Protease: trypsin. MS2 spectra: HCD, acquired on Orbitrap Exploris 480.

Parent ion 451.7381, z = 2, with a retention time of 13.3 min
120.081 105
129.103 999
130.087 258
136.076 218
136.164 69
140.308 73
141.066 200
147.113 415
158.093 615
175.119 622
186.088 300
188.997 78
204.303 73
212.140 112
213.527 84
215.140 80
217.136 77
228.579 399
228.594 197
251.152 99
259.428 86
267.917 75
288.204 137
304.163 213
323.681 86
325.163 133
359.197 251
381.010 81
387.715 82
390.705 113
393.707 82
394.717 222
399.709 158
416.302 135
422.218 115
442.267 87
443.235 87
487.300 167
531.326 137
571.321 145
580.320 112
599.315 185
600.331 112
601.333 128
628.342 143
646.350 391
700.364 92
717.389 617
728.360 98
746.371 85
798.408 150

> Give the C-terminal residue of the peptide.
R, arginine.

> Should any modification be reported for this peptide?
No modification to report.

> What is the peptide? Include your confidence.
NAADDKLR
Chance of being right: 99%
Also possible: -

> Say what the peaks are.
m/z 158.093: a2
m/z 175.119: y1
m/z 186.088: b2
m/z 288.204: y2
m/z 323.681: y5^2
m/z 359.197: y6^2
m/z 394.717: y7^2
m/z 416.302: y3
m/z 531.326: y4
m/z 628.342: y5-18
m/z 646.350: y5
m/z 700.364: y6-17
m/z 717.389: y6
m/z 728.360: b7